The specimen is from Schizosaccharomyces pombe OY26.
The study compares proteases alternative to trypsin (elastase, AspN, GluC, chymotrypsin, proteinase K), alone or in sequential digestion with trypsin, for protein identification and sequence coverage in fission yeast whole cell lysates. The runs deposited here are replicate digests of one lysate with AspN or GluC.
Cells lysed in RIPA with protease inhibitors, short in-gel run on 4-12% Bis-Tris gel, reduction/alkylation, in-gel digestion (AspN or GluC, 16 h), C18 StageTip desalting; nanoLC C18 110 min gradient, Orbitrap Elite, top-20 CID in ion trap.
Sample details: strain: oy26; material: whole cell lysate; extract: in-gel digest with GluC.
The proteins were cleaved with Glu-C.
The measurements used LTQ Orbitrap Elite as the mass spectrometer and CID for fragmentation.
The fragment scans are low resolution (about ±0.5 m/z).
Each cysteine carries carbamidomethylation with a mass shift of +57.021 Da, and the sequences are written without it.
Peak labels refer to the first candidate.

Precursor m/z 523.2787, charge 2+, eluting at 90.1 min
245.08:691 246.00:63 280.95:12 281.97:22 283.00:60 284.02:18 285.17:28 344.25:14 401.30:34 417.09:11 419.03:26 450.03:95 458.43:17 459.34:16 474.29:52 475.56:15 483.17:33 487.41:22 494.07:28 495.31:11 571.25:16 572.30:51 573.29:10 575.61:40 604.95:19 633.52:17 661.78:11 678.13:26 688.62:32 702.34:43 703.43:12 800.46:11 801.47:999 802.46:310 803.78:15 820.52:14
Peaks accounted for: y2 +PE (245.08), y5 +PMV (572.30), b4 (474.29), b6 +PM (702.34), b7 +V (801.47), b7^2 (401.30), b8^2 +P (450.03), y5+i (573.29), b6+i (703.43), b7+i (802.46)
Peptide: RLGFPMVPE
Confidence in the match: very high, 99%
PTMs: none | Monoisotopic mass: 1044.5426 Da | Mass error: +0.2 ppm | Share of listed intensity explained: 79% | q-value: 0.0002 | Source protein: Saccharopine dehydrogenase [NAD(+), L-lysine-forming] (lys3, Q09694) | Protein positions: 53-61